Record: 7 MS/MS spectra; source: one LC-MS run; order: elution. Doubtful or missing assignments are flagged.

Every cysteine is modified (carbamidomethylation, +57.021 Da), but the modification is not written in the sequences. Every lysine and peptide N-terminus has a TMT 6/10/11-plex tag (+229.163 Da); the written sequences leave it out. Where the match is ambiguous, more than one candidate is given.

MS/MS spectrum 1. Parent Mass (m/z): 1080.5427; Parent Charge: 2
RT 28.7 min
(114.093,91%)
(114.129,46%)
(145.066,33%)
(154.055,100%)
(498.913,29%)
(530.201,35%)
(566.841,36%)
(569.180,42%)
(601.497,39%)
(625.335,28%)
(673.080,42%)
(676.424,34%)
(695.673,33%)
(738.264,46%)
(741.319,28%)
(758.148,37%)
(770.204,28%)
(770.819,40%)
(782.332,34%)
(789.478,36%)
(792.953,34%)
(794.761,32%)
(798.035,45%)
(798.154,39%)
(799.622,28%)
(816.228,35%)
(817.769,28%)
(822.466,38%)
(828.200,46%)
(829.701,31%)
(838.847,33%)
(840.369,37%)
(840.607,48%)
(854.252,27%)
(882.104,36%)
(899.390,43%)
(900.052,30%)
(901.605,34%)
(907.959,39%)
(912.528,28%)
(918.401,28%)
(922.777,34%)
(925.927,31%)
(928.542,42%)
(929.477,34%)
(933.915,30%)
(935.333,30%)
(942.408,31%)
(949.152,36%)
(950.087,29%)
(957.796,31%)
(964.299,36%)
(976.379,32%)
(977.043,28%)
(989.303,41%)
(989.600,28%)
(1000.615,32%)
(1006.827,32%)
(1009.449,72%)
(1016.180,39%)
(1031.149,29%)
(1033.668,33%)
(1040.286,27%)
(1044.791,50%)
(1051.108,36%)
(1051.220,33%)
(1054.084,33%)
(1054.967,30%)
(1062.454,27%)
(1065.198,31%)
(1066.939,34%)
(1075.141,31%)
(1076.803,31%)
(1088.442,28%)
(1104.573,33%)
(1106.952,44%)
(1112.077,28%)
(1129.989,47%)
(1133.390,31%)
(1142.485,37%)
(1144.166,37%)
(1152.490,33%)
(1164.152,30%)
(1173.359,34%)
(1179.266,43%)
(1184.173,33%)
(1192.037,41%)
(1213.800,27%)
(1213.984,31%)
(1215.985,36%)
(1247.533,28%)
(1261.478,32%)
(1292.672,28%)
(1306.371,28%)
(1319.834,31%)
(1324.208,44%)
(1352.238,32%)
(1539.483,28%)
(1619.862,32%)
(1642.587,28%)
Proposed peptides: no reliable match

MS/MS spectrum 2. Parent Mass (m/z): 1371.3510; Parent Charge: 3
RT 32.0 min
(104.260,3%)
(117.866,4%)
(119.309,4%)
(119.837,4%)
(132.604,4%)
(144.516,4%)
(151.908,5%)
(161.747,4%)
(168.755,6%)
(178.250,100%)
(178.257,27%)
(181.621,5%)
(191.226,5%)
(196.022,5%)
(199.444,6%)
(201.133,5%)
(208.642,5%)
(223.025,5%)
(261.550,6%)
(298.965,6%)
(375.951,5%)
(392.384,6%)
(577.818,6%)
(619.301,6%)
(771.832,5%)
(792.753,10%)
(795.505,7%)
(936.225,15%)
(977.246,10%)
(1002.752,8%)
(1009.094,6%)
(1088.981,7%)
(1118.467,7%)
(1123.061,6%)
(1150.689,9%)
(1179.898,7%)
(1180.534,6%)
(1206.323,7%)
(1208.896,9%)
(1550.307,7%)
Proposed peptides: no confident match

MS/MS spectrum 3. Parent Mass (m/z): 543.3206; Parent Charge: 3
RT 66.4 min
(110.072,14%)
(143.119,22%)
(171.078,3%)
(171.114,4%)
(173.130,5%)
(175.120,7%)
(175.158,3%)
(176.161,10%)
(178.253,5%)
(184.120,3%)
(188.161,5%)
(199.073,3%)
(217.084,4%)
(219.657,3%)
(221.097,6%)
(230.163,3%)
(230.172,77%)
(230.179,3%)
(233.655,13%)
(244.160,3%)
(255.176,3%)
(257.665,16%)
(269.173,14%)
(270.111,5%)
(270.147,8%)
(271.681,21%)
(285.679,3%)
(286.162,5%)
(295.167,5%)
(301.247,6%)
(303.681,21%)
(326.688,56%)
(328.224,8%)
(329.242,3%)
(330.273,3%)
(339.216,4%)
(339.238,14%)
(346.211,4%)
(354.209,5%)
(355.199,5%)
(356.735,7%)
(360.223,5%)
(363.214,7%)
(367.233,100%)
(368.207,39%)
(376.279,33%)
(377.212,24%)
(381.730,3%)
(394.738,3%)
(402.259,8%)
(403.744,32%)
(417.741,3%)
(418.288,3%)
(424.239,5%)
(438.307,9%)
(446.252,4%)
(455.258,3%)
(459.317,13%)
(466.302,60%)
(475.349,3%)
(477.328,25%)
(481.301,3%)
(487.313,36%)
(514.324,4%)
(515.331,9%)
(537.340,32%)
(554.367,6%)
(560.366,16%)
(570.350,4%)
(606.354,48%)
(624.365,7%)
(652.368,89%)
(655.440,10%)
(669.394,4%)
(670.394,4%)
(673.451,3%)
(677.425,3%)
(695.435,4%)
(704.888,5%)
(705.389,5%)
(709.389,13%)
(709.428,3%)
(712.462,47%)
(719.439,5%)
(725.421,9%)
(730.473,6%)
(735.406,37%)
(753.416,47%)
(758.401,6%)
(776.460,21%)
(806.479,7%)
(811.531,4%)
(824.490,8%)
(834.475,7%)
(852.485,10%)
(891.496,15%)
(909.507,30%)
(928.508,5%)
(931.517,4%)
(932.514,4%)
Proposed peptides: unassigned

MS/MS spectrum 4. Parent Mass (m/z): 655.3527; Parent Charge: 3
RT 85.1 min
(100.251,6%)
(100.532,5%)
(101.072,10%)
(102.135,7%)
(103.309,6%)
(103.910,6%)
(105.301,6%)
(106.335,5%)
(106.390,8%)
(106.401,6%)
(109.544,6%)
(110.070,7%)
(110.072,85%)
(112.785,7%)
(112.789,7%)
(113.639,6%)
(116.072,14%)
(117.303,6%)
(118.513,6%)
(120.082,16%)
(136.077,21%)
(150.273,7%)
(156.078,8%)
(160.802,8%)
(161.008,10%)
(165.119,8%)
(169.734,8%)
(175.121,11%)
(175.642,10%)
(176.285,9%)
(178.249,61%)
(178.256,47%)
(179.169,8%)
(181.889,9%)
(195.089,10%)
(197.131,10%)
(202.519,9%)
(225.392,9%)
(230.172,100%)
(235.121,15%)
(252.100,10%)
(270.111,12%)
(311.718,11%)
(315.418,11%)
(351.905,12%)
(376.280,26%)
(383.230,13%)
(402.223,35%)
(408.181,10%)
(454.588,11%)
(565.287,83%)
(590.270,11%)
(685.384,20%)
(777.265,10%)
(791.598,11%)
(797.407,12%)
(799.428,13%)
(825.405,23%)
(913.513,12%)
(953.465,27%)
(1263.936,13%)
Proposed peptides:
1) GDYPYQVINPHYLR (60%)
2) GDYPYQVLNPHYLR (30%)
Interpreted peaks (first sequence): 101.072 Q immonium, 110.072 H immonium, 136.077 Y immonium, 175.121 y1, 230.172 cleaved tag, 402.223 b2, 565.287 b3, 685.384 y5, 797.407 a5, 799.428 y6, 825.405 b5, 953.465 b6

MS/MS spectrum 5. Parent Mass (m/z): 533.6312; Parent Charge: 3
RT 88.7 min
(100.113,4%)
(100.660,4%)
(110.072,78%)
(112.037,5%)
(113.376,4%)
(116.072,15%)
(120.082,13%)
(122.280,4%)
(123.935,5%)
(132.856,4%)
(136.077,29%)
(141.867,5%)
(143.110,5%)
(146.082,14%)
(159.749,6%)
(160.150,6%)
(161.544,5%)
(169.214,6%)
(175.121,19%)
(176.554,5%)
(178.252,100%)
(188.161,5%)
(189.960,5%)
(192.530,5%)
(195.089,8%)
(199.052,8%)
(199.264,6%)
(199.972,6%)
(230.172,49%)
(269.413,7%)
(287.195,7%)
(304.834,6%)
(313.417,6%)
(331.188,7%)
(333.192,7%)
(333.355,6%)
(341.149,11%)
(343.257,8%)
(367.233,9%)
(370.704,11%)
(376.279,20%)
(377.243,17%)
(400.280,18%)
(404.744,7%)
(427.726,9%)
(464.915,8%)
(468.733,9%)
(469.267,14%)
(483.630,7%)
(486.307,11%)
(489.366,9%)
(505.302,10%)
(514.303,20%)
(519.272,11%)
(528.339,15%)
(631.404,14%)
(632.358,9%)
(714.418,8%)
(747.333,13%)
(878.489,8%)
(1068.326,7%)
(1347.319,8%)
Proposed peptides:
1) FHPENIIWSAR (95%)
Bond coverage: 8 of 10 | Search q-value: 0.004 | Source protein: Thioredoxin (Dhaf_1822, B8FQH5)
Interpreted peaks: 110.072 H immonium, 120.082 F immonium, 175.121 y1, 230.172 cleaved tag, 333.192 y3, 341.149 internal-PEN, 370.704 b4++, 377.243 b1, 427.726 b5++, 486.307 a2, 514.303 b2, 519.272 y4, 632.358 y5

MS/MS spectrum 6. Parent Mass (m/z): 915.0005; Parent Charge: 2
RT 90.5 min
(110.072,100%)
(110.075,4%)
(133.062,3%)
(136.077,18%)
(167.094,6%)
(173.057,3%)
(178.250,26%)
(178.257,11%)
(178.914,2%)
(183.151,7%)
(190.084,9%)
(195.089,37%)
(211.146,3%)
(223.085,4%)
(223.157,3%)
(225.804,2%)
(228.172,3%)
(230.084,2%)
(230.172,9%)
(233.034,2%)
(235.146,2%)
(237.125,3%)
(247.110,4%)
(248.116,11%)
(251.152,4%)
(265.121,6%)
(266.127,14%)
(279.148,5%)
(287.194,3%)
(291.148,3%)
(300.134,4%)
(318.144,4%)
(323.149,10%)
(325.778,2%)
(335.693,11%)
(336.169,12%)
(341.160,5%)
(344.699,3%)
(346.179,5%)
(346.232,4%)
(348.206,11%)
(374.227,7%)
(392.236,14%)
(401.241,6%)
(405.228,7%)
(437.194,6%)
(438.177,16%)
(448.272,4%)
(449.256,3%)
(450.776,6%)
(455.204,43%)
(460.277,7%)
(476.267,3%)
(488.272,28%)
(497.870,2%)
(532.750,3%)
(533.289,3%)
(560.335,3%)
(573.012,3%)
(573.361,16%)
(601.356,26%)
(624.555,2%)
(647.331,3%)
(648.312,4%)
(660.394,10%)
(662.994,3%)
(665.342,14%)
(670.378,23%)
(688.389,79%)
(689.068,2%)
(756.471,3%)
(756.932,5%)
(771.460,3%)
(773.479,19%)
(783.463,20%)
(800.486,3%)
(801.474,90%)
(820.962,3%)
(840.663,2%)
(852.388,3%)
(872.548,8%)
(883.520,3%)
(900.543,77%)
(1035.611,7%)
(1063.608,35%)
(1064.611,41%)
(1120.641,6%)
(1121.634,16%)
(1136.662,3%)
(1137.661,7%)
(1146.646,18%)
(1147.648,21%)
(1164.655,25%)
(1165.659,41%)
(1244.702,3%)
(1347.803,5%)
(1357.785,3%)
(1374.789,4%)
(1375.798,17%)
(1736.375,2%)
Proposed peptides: unidentified

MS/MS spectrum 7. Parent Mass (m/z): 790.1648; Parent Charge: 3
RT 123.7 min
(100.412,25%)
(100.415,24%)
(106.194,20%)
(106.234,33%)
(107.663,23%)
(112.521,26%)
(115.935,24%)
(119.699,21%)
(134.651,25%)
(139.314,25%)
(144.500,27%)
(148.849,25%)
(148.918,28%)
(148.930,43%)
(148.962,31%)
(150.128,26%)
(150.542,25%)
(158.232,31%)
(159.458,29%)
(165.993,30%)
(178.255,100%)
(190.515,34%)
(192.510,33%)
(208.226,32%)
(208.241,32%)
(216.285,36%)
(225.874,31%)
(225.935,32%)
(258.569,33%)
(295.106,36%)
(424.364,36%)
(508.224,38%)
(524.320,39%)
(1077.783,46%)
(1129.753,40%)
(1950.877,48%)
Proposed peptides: no reliable match

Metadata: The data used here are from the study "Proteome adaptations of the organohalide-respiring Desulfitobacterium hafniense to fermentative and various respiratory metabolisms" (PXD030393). The origin of the sample is Desulfitobacterium hafniense DCB-2. The sample: strain: DCB-2; material: cells; extract: OFF-Gel peptide fraction; fraction: 09. Proteolytic enzyme: trypsin. Instrument used: Orbitrap Fusion Lumos. Fragmentation used: HCD.